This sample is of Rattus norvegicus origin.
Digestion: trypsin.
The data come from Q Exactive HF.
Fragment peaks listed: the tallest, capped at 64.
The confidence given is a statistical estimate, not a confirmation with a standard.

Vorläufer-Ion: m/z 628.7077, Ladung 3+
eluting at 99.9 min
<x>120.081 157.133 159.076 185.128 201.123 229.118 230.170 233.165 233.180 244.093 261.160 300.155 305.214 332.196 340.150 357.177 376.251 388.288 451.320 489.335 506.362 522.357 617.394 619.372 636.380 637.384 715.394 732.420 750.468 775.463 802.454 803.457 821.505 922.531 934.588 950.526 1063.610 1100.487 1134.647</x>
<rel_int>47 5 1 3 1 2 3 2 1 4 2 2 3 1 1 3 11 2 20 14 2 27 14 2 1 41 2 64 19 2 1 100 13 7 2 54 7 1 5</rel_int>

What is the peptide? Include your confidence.
[TMTpro]-ALQDAFLAIDAK[TMTpro] - 99%

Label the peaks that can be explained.
b5: 803.46
b4: 732.42
b6: 950.53
imm(F): 120.08
y3: 637.38
y2: 522.36
y1: 451.32
y4: 750.47
b3: 617.39
b2: 489.34
y5: 821.51
b1: 376.25
b7: 1063.61
a6: 922.53
b8: 1134.65
int LA-CO: 157.13
int QD: 244.09
int LA: 185.13
cleaved tag: 305.21
int LQD: 357.18
a5: 775.46
y6: 934.59
b4-NH3: 715.39
y3-H2O: 619.37
int FL: 261.16
int AID: 300.16
int FL-CO: 233.17
int ID: 229.12
int AFL: 332.20
int ID-CO: 201.12

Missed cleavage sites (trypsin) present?
None.

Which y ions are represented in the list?
y1, y2, y3, y4, y5 and y6.